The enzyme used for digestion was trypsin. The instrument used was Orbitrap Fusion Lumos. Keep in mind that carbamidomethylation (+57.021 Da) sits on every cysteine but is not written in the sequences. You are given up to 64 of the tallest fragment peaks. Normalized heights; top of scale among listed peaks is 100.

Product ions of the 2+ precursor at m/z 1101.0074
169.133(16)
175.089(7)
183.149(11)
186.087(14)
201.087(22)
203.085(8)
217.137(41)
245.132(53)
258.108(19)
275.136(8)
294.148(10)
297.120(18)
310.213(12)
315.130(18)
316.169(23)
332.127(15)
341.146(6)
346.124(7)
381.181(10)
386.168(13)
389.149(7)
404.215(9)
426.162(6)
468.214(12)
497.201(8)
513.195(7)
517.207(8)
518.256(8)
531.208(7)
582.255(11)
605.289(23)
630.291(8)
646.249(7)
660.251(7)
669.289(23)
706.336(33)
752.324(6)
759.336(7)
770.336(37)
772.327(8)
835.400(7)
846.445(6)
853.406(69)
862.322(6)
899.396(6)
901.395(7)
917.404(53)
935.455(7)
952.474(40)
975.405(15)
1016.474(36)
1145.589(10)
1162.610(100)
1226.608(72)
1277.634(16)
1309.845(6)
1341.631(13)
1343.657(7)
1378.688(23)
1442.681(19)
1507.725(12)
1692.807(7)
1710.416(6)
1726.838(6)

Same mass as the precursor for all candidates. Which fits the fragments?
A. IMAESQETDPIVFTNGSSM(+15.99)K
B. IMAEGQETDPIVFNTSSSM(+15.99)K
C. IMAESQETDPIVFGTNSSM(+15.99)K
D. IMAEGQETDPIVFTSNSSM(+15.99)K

D: IMAEGQETDPIVFTSNSSM(+15.99)K. Count the b and y ions that match: 6 for A, 14 for B, 7 for C and 16 for D.

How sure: confident, 99%
Annotated peaks:
1162.610  y11-CH4SO
1226.608  y11
853.406  y8-CH4SO
917.404  y8
245.132  b2
217.137  a2
952.474  y9-CH4SO
770.336  y7
1016.474  y9
706.336  y7-CH4SO
316.169  b3
1378.688  y13-CH4SO
669.289  y6
605.289  y11-NH3^2
201.087  internal AE
258.108  internal QE
1442.681  y13
315.130  internal EGQ
297.120  internal EGQ-H2O
1277.634  y12-CH4SO
332.127  internal MAE
975.405  b9
186.087  internal GQ
1341.631  y12
386.168  internal AEGQ
468.214  y4
1507.725  y14-CH4SO
310.213  internal PIV
582.255  y5
294.148  y2
381.181  y3
404.215  y4-CH4SO
630.291  b6
203.085  internal MA
518.256  y5-CH4SO
389.149  internal MAEG
759.336  b7
175.089  internal MA-CO
1692.807  y16-CH4SO
346.124  internal ETD
752.324  y7-H2O
899.396  y8-H2O